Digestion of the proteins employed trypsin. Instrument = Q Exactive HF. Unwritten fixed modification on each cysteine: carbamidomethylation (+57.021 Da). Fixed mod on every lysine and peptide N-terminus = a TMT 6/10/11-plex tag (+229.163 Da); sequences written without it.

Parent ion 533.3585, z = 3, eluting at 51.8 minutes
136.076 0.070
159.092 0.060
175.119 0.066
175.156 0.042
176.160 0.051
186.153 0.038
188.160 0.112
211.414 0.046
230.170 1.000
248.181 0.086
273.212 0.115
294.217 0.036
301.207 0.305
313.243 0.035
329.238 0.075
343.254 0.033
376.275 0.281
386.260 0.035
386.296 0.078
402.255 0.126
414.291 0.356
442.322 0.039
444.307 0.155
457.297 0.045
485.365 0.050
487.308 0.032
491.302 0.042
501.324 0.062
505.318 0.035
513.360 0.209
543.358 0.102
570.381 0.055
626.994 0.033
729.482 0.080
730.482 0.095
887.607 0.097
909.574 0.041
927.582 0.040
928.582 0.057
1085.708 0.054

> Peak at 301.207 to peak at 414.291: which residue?
The observed gap, 113.084, agrees with the residue mass of leucine or isoleucine (L/I), 113.084.

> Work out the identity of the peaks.
230.170 cleaved tag, 273.212 a1, 301.207 b1, 376.275 y1, 386.296 a2, 414.291 b2, 444.307 y4 2+, 485.365 a3, 513.360 b3, 543.358 y6 2+, 887.607 y4, 1085.708 y6

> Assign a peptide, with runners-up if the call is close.
  ALVPTPGKK, probability 99%